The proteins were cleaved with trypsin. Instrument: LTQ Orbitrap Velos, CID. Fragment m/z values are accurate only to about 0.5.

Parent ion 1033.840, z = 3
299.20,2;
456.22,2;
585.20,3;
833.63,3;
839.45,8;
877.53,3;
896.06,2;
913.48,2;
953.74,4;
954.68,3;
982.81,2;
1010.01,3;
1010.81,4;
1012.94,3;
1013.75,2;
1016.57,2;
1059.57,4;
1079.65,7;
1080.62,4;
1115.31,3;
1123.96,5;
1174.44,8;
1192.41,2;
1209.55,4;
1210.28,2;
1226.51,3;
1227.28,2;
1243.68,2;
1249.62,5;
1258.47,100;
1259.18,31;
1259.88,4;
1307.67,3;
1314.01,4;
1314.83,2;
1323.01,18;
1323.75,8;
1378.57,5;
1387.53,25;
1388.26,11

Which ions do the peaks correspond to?
877.53,y7
1079.65,y9
1307.67,y11
896.06,y15²⁺
953.74,y16²⁺
1010.01,y17²⁺
1059.57,y18²⁺
1123.96,y19²⁺
1209.55,y21²⁺
1258.47,y22²⁺
1323.01,y23²⁺
1387.53,y24²⁺
456.22,b3
585.20,b4
299.20,a2
1080.62,y9 iso1

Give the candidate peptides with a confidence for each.
YYEEPATQVLDEIIKDISDM(ox)DIEVVR (99%)

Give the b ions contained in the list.
b3 and b4.

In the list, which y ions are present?
y7, y9, y11, y15, y16, y17, y18, y19, y21, y22, y23 and y24.

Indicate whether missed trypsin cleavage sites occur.
Missed cleavages: 1; C-terminal to K15.